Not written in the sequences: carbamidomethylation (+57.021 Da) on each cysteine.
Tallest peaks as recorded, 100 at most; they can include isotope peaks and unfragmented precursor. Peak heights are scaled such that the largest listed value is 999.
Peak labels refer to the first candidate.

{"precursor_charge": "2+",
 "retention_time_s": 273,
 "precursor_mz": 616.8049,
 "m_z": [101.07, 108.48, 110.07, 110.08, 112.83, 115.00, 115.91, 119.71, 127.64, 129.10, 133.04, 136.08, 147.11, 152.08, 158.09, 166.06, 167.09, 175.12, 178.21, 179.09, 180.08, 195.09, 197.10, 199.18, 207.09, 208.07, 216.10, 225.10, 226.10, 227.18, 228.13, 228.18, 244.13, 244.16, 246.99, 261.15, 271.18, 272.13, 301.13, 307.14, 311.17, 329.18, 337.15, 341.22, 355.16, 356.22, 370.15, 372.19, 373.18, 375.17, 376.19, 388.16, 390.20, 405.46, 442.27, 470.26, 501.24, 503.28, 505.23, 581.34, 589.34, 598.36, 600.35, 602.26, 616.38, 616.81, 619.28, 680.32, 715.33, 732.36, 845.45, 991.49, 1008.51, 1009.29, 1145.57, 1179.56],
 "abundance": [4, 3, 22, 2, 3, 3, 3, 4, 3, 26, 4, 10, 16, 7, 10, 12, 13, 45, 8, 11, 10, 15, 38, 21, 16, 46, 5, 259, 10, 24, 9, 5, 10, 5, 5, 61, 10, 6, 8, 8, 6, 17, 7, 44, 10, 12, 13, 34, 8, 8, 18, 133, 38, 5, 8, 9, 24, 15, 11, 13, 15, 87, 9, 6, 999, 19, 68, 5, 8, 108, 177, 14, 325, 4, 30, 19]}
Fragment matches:
ion	m/z
y1	175.12
y3	376.19
y4	505.23
y5	619.28
y6	732.36
y7	845.45
y8	1008.51
y9	1145.57
b2	225.10
b3	388.16
b4	501.24
y1-17	158.09
y2-17	272.13
y5-17	602.26
y6-17	715.33
y8-17	991.49
b2-18	207.09
b3-18	370.15
a2	197.10
p^2	616.81
internal LL-28	199.18
internal LL	227.18
internal LN	228.13
internal HY	301.13
internal LLN	341.22
internal LLNE	470.26
immonium H	110.07
immonium Y	136.08
b2 13C	226.10
internal LL 13C	228.18
Leading candidate: SHYLLNESNR
How sure: confident
Elemental formula: C52H81N17O18
Matched intensity: 48%
Measured neutral mass: 1231.595 Da
Residues whose order the peaks leave open: S8-N9

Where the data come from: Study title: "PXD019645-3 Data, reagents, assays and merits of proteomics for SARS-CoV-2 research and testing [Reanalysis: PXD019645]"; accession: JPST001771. Recorded for this sample: material: cells. Digestion: trypsin. Run on Orbitrap Fusion Lumos.